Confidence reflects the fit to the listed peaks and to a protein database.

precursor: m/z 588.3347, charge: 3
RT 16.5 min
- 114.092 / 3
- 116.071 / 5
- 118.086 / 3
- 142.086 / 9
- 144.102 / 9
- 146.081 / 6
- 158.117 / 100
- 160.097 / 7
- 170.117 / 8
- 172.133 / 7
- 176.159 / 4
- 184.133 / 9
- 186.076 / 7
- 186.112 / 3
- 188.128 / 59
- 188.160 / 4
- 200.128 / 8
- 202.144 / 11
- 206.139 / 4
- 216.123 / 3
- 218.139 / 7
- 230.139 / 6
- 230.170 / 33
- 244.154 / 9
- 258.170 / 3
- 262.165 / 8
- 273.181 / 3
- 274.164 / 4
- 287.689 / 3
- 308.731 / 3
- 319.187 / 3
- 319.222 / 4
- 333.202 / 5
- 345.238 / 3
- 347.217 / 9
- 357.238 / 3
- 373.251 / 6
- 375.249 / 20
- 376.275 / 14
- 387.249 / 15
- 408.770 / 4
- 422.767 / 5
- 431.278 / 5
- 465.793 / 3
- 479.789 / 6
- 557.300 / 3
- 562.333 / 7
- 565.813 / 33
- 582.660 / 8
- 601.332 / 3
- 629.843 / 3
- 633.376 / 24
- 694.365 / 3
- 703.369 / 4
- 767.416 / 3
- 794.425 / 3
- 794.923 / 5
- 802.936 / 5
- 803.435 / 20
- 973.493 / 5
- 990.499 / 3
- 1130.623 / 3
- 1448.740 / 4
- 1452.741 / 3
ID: [TMT6plex]-GK[TMT6plex]EANGDAGEK[TMT6plex]
How sure: 0.99
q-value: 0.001 | From protein: Nucleolar RNA helicase 2 (Ddx21, Q9JIK5) | Measured neutral mass: 1761.982 Da | Residues whose order the peaks leave open: G1-E3, G6-D7
Explained peaks: 230.170 tag ion | 244.154 y2-H2O++ | 376.275 y1 | 387.249 b3++ | 422.767 b4++ | 479.789 b5++ | 557.300 b7-NH3++ | 562.333 y3 | 565.813 b7++ | 582.660 precursor-NH3+++ | 601.332 b8++ | 629.843 b9++ | 633.376 y4 | 694.365 b10++ | 990.499 y8 | 1130.623 b7

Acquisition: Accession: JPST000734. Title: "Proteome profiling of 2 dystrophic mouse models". This one is from Mus musculus. The sample: strain: C57BL/6 background; material: tibialis anterior muscle; health: mixed: healthy and Duchenne muscular dystrophy models; multiplexed genotypes: wild type, mdx, mdx52 (3 mice each); fraction: IEF fraction 64. Cleaved with trypsin. Instrument = Q Exactive; fragmentation = HCD.